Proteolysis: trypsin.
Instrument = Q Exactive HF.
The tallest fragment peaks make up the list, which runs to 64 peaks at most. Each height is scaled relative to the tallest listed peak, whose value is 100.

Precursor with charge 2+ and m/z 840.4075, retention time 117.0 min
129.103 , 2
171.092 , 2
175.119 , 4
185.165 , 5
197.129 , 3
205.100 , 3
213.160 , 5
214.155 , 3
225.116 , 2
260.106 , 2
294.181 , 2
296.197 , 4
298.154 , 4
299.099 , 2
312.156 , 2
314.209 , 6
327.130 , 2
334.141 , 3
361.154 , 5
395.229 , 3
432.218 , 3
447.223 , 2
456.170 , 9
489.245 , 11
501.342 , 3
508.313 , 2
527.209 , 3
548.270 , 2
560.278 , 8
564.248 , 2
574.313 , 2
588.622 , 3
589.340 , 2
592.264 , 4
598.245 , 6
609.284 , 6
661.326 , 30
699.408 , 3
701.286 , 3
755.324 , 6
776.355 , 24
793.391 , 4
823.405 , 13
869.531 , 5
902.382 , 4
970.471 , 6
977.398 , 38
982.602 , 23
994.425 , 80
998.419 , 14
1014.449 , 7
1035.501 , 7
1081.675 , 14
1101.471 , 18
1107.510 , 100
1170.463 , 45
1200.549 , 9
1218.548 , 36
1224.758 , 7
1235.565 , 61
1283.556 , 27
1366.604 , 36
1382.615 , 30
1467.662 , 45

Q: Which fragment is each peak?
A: 175.119 [y1] | 432.218 [y3] | 489.245 [y4] | 560.278 [y5] | 661.326 [y6] | 776.355 [y7] | 994.425 [y8] | 1107.510 [y9] | 1235.565 [y10] | 1366.604 [y11] | 1467.662 [y12] | 213.160 [b2] | 314.209 [b3] | 977.398 [y8-NH3] | 1218.548 [y10-NH3] | 609.284 [y10-H2O²⁺] | 296.197 [b3-H2O] | 185.165 [a2] | 260.106 [int MQ] | 361.154 [int TMQ]

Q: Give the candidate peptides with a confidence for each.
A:
1. LVTMQIW[Dioxidation]DTAGQER | 0.90

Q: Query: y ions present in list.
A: y1, y3, y4, y5, y6, y7, y8, y9, y10, y11 and y12.

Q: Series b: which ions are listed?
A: b2 and b3.

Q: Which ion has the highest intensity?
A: You are looking at y9 at m/z 1107.510, which corresponds to the last 9 residues (IWDTAGQER), charge 1+.